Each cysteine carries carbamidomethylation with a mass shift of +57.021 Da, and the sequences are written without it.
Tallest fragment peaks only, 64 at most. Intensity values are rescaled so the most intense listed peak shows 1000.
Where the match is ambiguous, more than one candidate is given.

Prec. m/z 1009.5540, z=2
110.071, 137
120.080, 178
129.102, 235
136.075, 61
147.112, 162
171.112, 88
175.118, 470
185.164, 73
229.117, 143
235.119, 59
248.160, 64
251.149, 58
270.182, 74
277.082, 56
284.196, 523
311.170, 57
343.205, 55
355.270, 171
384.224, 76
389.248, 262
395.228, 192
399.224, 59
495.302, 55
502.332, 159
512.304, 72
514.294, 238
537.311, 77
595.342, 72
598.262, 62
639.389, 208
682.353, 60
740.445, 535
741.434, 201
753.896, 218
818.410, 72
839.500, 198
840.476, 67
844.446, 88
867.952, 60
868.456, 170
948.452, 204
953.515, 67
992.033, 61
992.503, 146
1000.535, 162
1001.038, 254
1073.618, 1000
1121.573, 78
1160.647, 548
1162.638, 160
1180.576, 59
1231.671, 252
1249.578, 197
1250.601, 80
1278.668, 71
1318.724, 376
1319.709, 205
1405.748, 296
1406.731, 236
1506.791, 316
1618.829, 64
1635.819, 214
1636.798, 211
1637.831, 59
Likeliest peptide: LGLVETSSASPHVTHITIR (near certain)
Modified residues: none; Precursor error: -1.1 ppm; Backbone bonds with an ion: 15 of 18; Source protein: Ubiquitin-protein ligase E3B (UBE3B, Q7Z3V4); Residues: 668-686; Observed mass: 2017.093 Da
Peak annotations: imm(H) at 110.071, b2 at 171.112, y1 at 175.118, internal-VE at 229.117, internal-PH at 235.119, internal-HI at 251.149, internal-GLV at 270.182, b3 at 284.196, y3 at 389.248, internal-GLVE at 399.224, y4 at 502.332, b5 at 512.304, y9++ at 537.311, b6-H2O at 595.342, y5 at 639.389, y6 at 740.445, y14++ at 753.896, y15++ at 818.410, y7 at 839.500, y16++ at 867.952, prec-H2O++ at 1000.535, prec-NH3++ at 1001.038, y9 at 1073.618, y10 at 1160.647, y11 at 1231.671, b13 at 1278.668, y12 at 1318.724, y13 at 1405.748, y14 at 1506.791, y15-NH3 at 1618.829, y15 at 1635.819

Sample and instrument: Organism(s): Homo sapiens. Recorded for this sample: run type: fraction series; strain: HCCLM3; material: cells; health: hepatocellular carcinoma; method: Q Exactive, data-dependent LC-MS/MS. Fragmentation was carried out by HCD.